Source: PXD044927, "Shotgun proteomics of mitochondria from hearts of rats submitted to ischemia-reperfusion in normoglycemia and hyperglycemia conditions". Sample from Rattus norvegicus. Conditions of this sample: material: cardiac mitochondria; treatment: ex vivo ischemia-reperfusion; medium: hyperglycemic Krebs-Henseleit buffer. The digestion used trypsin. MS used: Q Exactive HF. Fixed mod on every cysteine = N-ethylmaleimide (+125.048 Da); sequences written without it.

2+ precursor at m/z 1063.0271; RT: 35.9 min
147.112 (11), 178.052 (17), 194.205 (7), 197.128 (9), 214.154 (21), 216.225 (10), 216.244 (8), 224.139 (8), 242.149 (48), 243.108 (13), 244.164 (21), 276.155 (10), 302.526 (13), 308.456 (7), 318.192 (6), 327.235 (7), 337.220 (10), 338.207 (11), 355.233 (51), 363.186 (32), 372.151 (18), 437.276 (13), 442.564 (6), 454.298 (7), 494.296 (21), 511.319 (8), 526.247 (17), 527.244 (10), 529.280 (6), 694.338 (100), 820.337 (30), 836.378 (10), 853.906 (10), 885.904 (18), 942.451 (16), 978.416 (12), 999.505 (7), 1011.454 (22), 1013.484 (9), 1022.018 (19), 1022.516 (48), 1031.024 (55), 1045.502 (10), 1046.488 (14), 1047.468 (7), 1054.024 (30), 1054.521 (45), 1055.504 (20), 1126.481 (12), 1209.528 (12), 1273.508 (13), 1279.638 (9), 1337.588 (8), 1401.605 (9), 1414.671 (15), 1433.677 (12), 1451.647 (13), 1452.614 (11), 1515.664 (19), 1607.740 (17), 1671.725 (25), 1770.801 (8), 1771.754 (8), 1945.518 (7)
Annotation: 147.112 is y1+ +K, 276.155 is y2+ +E, 363.186 is y3+ +S, 526.247 is y4+ +Y, 694.338 is y6+ +PA, 1011.454 is y9+ +STE, 1126.481 is y10+ +D, 1273.508 is y11+ +M(+15.99), 1401.605 is y12+ +K, 1515.664 is y13+ +N, 1671.725 is y15+ +GV, 836.378 is y15++, 1770.801 is y16+ +V, 885.904 is y16++, 942.451 is y17++ +I, 242.149 is b2+ +QL, 355.233 is b3+ +I, 454.298 is b4+ +V, 511.319 is b5+ +G, 1451.647 is y13-CH4SO+, 1607.740 is y15-CH4SO+, 853.906 is y16-CH4SO++, 224.139 is b2-H2O+, 337.220 is b3-H2O+, 338.207 is b3-NH3+, 437.276 is b4-NH3+, 494.296 is b5-NH3+, 1414.671 is b13-NH3+, 214.154 is a2+, 327.235 is a3+, 1031.024 is p-CH4SO++, 1054.024 is p-H2O++, 1054.521 is p-NH3++
ID: QLIVGVNKM(+15.99)DSTEPAYSEK
Confidence in the match: 99%
PTMs: oxidation on M9; Monoisotopic mass: 2124.0409 Da; Error: -0.6 ppm; Share of listed intensity explained: 64%; Bond coverage: 14 of 18; Stretches of unproven order: Q1-L2, S11-E13, P14-A15